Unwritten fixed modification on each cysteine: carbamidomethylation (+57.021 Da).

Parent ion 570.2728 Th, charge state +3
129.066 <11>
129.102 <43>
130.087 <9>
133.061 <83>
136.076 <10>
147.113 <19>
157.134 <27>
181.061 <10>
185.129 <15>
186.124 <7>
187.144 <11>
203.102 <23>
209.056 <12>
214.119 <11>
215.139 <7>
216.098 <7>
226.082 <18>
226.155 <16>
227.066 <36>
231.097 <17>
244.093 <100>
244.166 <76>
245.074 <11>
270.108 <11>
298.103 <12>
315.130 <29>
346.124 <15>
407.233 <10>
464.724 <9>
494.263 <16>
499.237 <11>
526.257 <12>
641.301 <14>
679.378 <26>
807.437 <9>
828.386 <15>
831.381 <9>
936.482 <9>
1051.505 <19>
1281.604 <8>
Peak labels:
y1-H2O	129.102
y1-NH3	130.087
immonium Y	136.076
y1	147.113
internal AL-CO	157.134
internal AL	185.129
internal GK	186.124
internal LT-CO	187.144
internal TE-CO	203.102
internal LT	215.139
a2	216.098
b2-H2O	226.082
y2-H2O	226.155
b2-NH3	227.066
internal TE	231.097
b2	244.093
y2	244.166
b3-NH3	298.103
b3	315.130
internal TED	346.124
y3	407.233
y4	494.263
y9++	526.257
y11++	641.301
y6	679.378
y7	807.437
y8	936.482
y9	1051.505
y11	1281.604
Peptide call: DQALTEDEQGKSYPK 99%
Monoisotopic mass: 1707.7952 Da

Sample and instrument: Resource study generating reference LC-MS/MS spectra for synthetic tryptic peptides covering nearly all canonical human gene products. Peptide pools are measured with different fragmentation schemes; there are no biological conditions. Recorded for this sample: run type: standard. The spectra were recorded with HCD fragmentation. Origin: chemical peptide synthesis.